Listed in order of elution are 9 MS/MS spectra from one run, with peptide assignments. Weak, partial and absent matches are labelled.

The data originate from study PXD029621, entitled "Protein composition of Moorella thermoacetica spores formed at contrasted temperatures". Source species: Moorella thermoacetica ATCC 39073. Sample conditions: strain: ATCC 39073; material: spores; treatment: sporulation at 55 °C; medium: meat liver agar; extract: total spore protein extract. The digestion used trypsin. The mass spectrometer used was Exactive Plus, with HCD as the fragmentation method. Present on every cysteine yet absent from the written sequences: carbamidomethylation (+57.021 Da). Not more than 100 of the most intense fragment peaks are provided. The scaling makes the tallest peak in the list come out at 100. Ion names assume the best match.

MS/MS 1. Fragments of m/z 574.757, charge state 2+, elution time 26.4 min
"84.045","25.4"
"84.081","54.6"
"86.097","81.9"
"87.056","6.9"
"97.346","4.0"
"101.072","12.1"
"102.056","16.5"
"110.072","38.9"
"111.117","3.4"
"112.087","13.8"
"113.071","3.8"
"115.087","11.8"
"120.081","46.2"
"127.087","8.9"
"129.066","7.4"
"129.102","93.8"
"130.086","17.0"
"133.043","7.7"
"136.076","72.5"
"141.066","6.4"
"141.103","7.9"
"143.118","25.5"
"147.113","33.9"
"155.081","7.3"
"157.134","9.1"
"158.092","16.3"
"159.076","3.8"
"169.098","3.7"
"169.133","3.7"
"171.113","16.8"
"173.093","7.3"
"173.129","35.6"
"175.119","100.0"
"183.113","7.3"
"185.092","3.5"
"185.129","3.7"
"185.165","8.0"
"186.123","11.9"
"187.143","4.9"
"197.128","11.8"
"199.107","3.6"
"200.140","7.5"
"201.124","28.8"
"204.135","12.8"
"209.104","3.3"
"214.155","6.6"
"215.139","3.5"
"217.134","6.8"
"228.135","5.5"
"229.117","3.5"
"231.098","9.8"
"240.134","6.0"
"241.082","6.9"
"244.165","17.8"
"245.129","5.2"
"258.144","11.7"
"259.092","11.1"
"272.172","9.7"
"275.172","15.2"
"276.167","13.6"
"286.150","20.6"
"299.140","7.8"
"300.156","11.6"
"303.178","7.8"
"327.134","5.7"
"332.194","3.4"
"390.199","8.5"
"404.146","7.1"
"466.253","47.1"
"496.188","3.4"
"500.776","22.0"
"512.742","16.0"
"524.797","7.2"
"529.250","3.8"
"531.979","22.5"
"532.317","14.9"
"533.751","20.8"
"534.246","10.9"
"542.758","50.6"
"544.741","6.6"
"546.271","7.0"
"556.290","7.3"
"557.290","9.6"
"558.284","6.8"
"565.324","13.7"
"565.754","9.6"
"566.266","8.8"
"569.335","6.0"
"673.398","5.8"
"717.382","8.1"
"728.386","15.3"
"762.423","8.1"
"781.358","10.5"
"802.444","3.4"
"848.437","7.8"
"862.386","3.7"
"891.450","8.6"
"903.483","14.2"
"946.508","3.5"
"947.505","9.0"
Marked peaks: none made
Sequences that fit: no confident match

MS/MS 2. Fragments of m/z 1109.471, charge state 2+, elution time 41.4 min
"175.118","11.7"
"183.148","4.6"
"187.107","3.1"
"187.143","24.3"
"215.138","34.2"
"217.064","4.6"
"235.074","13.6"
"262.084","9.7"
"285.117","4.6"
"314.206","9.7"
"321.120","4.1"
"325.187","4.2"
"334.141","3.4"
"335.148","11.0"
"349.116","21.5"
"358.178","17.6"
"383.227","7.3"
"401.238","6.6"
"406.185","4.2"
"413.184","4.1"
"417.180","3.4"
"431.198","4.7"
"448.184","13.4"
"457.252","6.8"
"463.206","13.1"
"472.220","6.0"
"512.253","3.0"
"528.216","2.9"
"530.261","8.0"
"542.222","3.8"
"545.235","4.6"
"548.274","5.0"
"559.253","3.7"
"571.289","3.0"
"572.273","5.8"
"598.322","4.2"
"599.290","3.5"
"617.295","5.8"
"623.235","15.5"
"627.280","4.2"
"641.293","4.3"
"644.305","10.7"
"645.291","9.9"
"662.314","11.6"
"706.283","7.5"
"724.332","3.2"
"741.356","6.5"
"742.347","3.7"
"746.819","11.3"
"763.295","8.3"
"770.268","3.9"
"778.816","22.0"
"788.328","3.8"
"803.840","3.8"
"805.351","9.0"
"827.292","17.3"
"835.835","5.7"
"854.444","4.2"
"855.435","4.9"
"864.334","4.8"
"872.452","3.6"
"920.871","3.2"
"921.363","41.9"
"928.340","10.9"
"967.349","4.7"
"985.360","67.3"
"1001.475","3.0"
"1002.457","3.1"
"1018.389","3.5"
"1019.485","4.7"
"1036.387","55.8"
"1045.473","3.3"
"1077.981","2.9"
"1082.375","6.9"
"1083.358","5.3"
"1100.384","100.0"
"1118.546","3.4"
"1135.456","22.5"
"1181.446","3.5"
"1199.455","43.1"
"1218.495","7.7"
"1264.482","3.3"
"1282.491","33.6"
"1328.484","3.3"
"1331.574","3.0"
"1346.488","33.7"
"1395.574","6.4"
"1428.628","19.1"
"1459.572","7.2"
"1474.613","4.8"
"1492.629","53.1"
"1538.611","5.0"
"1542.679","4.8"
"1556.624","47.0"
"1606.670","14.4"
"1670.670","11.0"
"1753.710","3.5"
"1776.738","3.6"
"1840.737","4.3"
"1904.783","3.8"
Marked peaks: none made
Sequences that fit: none found

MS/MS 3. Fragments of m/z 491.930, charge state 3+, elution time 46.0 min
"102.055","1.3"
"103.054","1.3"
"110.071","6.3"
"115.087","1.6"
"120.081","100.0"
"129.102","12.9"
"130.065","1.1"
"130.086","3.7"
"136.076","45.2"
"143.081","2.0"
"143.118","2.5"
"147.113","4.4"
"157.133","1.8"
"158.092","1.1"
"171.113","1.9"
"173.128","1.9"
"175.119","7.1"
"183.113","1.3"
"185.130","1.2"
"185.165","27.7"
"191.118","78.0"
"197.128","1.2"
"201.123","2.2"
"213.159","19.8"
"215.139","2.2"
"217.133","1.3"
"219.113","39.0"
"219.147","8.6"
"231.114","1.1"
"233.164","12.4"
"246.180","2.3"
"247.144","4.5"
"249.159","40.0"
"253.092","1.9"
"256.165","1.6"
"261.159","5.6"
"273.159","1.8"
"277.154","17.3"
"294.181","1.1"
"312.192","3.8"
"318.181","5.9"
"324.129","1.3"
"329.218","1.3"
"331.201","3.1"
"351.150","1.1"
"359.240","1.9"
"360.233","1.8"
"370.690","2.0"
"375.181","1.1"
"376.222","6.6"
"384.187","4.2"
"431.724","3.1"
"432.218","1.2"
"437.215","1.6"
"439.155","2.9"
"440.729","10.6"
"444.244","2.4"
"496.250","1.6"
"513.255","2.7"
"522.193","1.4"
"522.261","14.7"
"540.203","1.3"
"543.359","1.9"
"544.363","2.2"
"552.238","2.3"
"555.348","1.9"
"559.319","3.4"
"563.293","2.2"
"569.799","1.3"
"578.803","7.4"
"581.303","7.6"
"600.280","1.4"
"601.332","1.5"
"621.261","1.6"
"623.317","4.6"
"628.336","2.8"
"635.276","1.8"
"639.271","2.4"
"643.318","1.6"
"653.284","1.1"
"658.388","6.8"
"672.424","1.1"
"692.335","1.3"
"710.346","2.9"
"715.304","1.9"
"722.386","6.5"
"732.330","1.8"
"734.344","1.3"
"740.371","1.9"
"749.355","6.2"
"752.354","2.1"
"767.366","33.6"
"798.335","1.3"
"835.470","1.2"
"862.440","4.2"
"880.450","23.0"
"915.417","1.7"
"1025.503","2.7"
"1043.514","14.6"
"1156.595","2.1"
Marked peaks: none made
Sequences that fit: none found

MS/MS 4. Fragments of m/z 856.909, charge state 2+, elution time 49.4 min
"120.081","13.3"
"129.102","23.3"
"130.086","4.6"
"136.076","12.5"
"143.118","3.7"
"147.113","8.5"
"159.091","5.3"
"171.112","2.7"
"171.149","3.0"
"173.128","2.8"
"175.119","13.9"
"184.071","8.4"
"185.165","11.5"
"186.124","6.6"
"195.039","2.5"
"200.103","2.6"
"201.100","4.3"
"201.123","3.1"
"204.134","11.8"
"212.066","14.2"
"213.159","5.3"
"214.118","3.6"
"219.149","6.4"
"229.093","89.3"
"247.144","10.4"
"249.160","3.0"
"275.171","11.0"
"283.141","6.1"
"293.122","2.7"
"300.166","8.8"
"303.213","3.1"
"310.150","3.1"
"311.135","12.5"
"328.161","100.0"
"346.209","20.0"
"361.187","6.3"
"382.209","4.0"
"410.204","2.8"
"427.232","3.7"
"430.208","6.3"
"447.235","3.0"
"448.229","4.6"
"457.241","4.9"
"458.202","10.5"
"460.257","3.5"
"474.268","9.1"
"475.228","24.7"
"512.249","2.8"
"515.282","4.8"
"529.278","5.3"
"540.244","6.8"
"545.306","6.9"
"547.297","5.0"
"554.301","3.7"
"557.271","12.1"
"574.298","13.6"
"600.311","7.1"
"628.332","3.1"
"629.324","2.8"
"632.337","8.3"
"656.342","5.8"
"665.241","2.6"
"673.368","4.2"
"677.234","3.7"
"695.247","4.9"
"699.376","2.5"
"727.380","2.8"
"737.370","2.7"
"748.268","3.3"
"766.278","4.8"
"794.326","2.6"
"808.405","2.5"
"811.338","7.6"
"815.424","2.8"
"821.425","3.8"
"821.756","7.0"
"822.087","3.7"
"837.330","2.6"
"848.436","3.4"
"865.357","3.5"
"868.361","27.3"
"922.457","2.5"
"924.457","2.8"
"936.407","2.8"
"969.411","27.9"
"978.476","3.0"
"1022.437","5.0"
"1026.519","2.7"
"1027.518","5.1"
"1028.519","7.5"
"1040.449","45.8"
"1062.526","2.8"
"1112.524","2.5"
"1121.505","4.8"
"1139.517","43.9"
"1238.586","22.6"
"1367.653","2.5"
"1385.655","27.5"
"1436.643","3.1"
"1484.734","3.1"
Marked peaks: none made
Sequences that fit: unassigned

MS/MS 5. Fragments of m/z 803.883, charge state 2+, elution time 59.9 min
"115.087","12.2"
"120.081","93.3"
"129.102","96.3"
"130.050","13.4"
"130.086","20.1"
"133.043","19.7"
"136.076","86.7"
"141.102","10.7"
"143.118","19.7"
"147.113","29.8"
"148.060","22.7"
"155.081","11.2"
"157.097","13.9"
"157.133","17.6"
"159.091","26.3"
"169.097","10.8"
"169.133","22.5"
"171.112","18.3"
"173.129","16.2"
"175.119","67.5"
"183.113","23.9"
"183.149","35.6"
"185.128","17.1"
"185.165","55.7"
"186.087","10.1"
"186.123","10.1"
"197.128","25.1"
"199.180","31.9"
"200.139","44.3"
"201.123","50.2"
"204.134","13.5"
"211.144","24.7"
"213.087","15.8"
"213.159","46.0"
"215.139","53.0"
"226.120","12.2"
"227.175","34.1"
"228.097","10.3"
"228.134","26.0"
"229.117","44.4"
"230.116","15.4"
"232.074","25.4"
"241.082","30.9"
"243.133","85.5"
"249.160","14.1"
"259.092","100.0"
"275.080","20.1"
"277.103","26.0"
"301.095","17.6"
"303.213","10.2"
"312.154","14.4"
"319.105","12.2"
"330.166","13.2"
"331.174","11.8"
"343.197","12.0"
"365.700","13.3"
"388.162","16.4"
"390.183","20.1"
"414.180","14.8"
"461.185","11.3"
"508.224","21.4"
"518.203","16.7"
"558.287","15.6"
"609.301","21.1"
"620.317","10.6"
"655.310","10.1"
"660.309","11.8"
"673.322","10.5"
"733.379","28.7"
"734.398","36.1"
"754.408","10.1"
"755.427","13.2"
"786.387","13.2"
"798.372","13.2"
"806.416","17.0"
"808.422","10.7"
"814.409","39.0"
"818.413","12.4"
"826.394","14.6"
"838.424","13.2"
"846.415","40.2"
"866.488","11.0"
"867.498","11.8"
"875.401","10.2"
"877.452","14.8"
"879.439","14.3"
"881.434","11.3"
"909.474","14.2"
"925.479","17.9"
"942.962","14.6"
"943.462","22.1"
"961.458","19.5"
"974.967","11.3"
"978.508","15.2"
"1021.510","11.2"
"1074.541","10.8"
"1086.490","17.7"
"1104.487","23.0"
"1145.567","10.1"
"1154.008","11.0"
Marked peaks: y1+ +E (148.060), y2+ +E (277.103), y3+ +L (390.183), b2+ +AC (232.074), b3+ +S (319.105), b6+ +IEV (660.309), b9+ +GSA (875.401), b12+ +SAA (1104.487), y1-H2O+ (130.050), y2-H2O+ (259.092), b3-H2O+ (301.095), b4-H2O+ (414.180), b12-H2O+ (1086.490), imm. C(cam) (133.043)
Sequences that fit:
#1 ACSIEVGSASAAILEE [0.90]
Chemical formula: C66H111N17O27S
Explained intensity: 14%
Backbone bonds with an ion: 8 of 15
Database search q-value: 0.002
Order not shown by the fragments: A1-C2, I4-V6, G7-A9, S10-A12

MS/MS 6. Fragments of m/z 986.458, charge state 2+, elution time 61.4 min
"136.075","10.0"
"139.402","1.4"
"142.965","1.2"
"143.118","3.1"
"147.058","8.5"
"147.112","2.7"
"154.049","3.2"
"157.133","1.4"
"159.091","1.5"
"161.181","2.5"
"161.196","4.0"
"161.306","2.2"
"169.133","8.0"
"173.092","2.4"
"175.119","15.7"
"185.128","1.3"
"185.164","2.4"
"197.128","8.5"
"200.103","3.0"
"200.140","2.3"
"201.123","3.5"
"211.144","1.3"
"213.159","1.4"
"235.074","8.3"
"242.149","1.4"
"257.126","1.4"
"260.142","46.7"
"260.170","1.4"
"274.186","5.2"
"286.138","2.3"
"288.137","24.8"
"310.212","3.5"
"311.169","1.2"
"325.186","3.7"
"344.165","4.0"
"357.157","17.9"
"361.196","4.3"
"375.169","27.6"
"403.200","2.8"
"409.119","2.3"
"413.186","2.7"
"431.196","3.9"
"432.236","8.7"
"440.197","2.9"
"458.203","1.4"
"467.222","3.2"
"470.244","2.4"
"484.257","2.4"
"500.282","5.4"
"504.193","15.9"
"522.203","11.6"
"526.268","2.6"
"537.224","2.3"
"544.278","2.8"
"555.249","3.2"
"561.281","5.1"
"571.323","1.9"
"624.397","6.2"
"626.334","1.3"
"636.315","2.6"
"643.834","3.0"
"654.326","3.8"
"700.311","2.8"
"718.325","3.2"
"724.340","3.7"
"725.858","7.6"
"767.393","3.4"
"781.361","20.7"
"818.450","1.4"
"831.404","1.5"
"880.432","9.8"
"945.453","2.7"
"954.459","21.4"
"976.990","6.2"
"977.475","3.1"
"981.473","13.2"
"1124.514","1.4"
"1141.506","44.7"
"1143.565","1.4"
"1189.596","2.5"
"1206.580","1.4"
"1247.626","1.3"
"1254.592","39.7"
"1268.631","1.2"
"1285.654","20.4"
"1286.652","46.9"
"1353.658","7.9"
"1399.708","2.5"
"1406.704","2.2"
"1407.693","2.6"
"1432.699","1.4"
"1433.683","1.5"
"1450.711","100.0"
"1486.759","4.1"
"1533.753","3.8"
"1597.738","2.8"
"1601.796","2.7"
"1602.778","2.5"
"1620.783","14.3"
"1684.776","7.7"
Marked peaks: none made
Sequences that fit: none found

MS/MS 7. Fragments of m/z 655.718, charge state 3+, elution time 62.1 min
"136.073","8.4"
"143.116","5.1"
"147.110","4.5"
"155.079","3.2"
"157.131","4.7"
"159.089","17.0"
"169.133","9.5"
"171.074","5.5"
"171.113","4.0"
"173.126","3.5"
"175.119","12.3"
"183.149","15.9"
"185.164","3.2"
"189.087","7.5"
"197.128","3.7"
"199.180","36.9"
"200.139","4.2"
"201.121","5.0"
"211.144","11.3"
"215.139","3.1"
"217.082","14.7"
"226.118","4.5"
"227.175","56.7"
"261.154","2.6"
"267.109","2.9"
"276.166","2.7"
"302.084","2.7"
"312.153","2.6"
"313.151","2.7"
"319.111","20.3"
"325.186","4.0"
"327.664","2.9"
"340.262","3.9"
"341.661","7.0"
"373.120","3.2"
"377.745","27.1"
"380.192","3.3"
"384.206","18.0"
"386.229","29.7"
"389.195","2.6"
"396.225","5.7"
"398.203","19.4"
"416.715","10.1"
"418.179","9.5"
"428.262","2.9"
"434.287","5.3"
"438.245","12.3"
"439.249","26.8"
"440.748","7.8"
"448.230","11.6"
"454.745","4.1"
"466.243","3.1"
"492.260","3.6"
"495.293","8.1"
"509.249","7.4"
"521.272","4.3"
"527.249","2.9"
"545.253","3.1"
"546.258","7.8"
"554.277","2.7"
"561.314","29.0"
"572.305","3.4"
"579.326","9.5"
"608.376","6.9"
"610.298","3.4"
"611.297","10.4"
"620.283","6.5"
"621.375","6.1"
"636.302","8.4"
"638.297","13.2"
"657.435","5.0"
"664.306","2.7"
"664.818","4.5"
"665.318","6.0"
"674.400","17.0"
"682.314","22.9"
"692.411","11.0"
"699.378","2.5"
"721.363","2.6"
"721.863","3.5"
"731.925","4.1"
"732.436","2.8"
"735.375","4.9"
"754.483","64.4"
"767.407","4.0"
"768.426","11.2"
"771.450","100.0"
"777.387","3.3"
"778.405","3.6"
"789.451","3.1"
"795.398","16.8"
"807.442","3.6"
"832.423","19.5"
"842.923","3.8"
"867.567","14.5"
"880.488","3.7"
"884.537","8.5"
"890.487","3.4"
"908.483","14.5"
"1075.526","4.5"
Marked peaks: none made
Sequences that fit: not identified

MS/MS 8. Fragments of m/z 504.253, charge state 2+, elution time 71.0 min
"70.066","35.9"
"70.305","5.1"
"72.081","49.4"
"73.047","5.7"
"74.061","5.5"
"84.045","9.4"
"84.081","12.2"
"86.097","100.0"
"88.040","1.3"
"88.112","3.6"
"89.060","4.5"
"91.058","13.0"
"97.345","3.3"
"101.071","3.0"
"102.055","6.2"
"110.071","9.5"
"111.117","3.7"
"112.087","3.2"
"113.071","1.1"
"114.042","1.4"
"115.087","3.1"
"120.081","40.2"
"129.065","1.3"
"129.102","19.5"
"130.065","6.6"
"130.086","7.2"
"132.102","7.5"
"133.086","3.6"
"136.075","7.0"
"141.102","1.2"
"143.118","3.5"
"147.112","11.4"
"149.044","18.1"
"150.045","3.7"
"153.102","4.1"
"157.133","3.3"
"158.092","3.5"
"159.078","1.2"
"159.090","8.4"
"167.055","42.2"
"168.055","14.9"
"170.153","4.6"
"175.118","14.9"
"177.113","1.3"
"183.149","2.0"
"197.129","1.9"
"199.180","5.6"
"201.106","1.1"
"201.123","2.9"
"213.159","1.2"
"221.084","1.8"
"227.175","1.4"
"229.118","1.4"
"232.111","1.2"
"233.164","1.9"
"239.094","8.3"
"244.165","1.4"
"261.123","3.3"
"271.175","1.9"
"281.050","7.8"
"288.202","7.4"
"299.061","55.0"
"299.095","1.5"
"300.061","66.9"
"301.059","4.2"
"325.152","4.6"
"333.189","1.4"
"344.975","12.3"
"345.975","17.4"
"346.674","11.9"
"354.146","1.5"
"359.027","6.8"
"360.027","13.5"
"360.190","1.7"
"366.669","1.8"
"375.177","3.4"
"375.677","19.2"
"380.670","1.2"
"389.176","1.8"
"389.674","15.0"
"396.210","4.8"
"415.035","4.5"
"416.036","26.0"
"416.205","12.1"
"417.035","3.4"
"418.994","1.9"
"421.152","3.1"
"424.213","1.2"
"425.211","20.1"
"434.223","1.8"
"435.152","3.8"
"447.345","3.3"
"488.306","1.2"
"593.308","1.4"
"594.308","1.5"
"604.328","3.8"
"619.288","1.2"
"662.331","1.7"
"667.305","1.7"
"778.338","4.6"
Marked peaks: none made
Sequences that fit: not identified

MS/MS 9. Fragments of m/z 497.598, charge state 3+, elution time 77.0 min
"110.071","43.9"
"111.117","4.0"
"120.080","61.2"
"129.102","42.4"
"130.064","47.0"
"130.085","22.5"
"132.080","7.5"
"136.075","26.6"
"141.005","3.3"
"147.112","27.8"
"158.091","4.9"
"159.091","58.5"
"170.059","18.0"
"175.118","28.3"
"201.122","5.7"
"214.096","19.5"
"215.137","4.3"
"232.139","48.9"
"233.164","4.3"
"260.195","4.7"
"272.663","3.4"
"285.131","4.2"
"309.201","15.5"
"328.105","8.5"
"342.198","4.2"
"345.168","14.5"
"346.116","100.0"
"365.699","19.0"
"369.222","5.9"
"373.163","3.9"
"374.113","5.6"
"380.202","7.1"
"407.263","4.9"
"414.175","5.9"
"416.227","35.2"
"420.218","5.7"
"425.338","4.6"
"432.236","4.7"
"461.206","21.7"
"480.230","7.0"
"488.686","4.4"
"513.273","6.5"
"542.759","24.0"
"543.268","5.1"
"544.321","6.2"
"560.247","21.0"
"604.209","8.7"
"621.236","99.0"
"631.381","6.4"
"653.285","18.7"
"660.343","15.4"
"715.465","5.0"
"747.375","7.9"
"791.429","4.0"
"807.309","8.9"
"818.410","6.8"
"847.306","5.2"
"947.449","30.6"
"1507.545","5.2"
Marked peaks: none made
Sequences that fit: unidentified